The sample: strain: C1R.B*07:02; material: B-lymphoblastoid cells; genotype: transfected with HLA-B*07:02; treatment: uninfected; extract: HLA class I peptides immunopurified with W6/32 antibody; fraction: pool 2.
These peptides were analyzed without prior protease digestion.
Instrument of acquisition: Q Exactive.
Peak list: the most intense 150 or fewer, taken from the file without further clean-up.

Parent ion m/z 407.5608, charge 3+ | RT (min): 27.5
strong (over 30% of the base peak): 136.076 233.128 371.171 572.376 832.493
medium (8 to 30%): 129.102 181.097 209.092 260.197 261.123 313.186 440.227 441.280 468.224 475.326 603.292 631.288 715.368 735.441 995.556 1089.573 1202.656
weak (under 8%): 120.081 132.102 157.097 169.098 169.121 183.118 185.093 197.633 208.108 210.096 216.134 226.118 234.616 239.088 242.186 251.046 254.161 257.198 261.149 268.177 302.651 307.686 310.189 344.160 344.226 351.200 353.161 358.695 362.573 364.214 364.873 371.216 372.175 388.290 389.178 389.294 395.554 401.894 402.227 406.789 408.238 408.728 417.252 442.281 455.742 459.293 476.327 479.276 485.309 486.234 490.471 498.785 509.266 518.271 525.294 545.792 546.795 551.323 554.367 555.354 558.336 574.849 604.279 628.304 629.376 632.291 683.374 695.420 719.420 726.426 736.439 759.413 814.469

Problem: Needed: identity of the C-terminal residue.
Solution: That is leucine or isoleucine (L/I).

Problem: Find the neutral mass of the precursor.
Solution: Computed: 1219.661 Da. Method: (m/z − 1.00728) × 3.

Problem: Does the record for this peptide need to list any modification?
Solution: No, none to report.

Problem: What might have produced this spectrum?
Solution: QPYPYPSKKL (confidence 0.99)

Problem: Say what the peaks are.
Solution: 572.376 = y5 | 136.076 = imm. Y | 371.171 = b3-H2O | 832.493 = y7 | 233.128 = internal-PY-CO | 735.441 = y6 | 261.123 = internal-PY | 313.186 = internal-PSK | 441.280 = internal-PSKK | 468.224 = b4-H2O | 209.092 = b2-NH3 | 995.556 = y8 | 631.288 = b5-H2O | 260.197 = y2 | 475.326 = y4 | 1089.573 = b9 | 208.108 = b2-H2O | 216.134 = internal-SK | 132.102 = y1 | 388.290 = y3 | 185.093 = internal-PS | 554.367 = y5-H2O | 257.198 = internal-KK | 157.097 = internal-PS-CO | 226.118 = b2 | 486.234 = b4 | 555.354 = y5-NH3 | 389.178 = b3 | 364.873 = y9+++ | 242.186 = y2-H2O | 442.281 = internal-PSKK isotope | 372.175 = b3-H2O isotope | 389.294 = y3 isotope | 632.291 = b5-H2O isotope | 736.439 = y6 isotope | 210.096 = b2-NH3 isotope | 476.327 = y4 isotope